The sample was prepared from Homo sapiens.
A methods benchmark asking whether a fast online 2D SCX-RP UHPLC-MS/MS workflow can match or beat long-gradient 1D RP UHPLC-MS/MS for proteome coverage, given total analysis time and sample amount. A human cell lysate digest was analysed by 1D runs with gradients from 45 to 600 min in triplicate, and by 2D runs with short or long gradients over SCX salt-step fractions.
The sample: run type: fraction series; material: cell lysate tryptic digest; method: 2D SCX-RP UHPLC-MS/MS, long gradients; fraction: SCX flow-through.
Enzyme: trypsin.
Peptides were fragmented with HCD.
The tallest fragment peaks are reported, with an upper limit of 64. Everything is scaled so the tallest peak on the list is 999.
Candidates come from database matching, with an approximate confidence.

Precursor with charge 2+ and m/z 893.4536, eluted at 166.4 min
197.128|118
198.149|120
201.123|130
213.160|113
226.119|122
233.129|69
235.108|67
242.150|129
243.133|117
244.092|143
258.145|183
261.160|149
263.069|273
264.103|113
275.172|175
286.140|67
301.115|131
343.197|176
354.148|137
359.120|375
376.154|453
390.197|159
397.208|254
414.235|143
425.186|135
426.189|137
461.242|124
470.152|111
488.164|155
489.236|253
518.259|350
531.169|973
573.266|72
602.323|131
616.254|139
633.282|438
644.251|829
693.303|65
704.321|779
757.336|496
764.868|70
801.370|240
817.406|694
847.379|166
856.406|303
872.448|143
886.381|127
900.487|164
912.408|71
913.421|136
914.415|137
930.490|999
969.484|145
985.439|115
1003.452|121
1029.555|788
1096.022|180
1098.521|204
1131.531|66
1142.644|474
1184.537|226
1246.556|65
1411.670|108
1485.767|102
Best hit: (carb)-EQDDLLVLLADQDQK, 99%
Modified residues: carbamylation on the N-terminus
Theoretical neutral mass: 1784.8792 Da
Precursor error: +7.5 ppm
Cleavages seen: 11 of 14
Protein: General vesicular transport factor p115 (USO1, O60763)
Protein positions: 905-919
Neutral mass: 1784.893 Da
Annotation: 930.490 -> y8+, 531.169 -> b4+, 644.251 -> b5+, 1029.555 -> y9+, 704.321 -> y6+, 817.406 -> y7+, 757.336 -> b6+, 1142.644 -> y10+, 633.282 -> y5+, 359.120 -> int QDD, 518.259 -> y4+, 856.406 -> b7+, 258.145 -> y2-NH3+, 275.172 -> y2+, 390.197 -> y3+, 969.484 -> b8+, 244.092 -> int QD, 616.254 -> y5-NH3+, 301.115 -> b2+, 213.160 -> int LV, 1485.767 -> y13+